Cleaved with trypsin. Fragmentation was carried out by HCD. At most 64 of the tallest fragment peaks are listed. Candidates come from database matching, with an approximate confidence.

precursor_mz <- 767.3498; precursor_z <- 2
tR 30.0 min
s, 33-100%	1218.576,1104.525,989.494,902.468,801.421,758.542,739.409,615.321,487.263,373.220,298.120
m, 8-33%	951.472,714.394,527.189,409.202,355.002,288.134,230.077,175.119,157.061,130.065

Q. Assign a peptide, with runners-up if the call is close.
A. EWNDSTSVQNPTR
Certainty: 99%

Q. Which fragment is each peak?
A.
175.119: y1
373.220: y3
487.263: y4
615.321: y5
714.394: y6
801.421: y7
902.468: y8
989.494: y9
1104.525: y10
1218.576: y11
298.120: b2-H2O
527.189: b4-H2O
288.134: a2
230.077: internal ND